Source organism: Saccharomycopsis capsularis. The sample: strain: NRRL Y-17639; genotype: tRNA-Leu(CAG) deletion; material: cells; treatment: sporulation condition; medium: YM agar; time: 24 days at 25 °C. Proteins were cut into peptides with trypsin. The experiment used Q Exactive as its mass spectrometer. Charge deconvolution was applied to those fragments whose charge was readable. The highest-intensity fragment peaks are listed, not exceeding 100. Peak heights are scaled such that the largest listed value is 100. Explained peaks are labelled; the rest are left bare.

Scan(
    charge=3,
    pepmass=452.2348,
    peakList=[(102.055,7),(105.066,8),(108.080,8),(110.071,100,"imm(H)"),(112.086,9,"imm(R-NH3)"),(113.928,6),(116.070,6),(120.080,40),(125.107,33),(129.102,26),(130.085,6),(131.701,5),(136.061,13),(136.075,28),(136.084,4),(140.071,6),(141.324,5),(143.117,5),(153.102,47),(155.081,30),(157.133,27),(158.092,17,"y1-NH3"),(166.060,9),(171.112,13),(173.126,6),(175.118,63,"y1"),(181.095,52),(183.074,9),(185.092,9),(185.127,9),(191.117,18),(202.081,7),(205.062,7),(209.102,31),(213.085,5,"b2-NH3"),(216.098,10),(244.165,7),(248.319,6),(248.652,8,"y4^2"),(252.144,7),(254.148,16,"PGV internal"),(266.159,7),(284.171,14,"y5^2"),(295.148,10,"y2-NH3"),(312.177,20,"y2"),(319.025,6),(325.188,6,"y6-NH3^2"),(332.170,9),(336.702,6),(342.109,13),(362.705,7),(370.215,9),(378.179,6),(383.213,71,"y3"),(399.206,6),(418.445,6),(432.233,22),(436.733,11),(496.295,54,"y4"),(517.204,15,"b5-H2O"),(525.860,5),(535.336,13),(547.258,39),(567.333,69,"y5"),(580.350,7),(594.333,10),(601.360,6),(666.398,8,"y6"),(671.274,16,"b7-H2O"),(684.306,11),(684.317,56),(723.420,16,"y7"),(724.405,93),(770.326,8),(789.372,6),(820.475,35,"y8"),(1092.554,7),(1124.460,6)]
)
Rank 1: QTM[Oxidation]GTPGVALAHR
Conf.: confident, 99%
Monoisotopic mass: 1353.6823 Da; Mass error: +0.2 ppm; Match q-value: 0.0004; Precursor neutral mass: 1353.683 Da